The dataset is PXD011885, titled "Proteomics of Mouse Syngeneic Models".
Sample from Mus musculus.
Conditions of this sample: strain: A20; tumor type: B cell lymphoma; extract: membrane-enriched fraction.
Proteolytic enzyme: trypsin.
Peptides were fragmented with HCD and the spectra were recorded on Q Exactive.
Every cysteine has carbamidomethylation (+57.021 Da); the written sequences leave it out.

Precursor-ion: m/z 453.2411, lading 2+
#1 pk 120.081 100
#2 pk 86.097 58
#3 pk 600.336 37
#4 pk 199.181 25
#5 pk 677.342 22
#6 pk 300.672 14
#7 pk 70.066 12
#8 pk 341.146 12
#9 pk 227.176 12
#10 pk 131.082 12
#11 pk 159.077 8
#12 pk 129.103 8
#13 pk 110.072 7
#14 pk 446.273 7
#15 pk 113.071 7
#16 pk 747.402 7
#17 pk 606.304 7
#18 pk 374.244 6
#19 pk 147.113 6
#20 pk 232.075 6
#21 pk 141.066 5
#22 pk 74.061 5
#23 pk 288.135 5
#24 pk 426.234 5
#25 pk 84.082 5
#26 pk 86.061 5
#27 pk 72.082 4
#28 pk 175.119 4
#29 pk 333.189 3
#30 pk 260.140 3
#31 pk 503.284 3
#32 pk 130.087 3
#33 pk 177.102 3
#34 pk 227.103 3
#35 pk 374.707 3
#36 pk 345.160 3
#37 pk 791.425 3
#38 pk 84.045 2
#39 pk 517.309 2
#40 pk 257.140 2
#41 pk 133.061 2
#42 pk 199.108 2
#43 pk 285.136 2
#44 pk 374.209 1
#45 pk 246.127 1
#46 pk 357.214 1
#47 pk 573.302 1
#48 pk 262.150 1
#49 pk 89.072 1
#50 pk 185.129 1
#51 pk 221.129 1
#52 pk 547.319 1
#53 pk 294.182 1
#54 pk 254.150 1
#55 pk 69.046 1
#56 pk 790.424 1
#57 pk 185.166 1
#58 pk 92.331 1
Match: GTFPENLK, 99%
Elemental formula: C41H64N10O13 | Theoretical neutral mass: 904.4654 Da | Share of listed intensity explained: 68% | Bond coverage: 5 of 7 | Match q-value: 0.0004 | Order not shown by the fragments: G1-T2, N6-L7
Fragment ions:
* 70.066 = Imm-P
* 74.061 = Imm-T
* 84.045 = Imm-E-H2O
* 84.082 = Imm-K-NH3
* 86.097 = Imm-L/I
* 120.081 = Imm-F
* 129.103 = y1-H2O
* 130.087 = y1-NH3
* 131.082 = a2
* 141.066 = b2-H2O
* 147.113 = y1
* 159.077 = b2
* 199.108 = int PE-CO
* 227.103 = int PE
* 288.135 = b3-H2O
* 300.672 = y5²⁺
* 341.146 = int PEN
* 357.214 = y3-NH3
* 374.209 = y6²⁺
* 374.244 = y3
* 503.284 = y4
* 600.336 = y5
* 747.402 = y6